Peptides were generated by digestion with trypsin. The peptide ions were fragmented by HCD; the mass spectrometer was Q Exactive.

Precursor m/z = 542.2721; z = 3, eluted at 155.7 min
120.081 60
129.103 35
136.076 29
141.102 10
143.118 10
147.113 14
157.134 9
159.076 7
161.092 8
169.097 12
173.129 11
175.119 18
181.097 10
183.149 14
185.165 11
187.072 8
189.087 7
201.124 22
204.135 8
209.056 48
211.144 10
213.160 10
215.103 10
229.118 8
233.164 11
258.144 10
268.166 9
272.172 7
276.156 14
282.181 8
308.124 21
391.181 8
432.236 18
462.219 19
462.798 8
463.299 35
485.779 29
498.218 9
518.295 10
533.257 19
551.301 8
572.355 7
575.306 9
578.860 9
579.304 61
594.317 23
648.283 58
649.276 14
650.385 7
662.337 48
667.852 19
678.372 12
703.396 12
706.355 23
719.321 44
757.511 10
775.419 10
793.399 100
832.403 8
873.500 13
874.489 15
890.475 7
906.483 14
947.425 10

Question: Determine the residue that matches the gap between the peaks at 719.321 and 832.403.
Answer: Gap of 113.082 observed, consistent with residue mass 113.084 for leucine or isoleucine (L/I).

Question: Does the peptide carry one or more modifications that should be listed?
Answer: Yes, this peptide has deamidation on N10.

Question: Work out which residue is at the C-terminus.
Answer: Lysine (K).

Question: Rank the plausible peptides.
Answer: RGFAFVDLAN[Deamidated]AADEK - 0.99

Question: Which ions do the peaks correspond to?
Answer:
b7: 793.40
b5: 579.30
immonium F: 120.08
y6: 648.28
y7: 719.32
y1-H2O: 129.10
int DL-CO: 201.12
y4: 462.22
y5: 533.26
b4: 432.24
y1: 147.11
b8: 906.48
y2: 276.16
b6: 678.37
int VD: 215.10
y2-H2O: 258.14
y9: 947.43
int AN[Deamidated]: 187.07
y8: 832.40
y3: 391.18
int DL: 229.12
int AN[Deamidated]-CO: 159.08